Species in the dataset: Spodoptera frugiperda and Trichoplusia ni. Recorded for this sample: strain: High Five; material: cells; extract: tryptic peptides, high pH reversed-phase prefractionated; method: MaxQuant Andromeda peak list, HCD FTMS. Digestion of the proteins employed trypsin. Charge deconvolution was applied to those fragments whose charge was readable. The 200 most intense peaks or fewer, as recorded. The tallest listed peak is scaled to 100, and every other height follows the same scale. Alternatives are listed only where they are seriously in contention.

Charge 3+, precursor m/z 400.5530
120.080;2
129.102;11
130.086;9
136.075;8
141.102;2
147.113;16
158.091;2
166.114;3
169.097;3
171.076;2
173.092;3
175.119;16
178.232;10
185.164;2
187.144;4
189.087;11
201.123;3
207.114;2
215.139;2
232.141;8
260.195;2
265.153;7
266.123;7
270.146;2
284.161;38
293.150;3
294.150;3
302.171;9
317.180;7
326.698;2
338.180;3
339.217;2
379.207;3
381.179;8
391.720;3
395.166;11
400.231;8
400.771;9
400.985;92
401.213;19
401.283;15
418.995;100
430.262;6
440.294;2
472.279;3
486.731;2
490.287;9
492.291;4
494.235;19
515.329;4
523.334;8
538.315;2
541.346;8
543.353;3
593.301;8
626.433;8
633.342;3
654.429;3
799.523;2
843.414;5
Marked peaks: [(147.113, "y1"), (294.150, "y2"), (381.179, "y3"), (266.123, "b2"), (395.166, "b3"), (494.235, "b4"), (593.301, "b5"), (129.102, "y1-H2O"), (130.086, "y1-NH3"), (317.180, "y3-CH4SO"), (430.262, "y4-CH4SO")]
Interpretation: HQEVVILSM(+15.99)K (99%)
Modifications: oxidation on M9 | Formula: C52H90N14O16S | Precursor error: -0.7 ppm | Explained intensity: 19% | Bond coverage: 7 of 9 | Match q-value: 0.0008 | Neutral mass: 1198.637 Da | Order not fixed by the main ion series: H1-Q2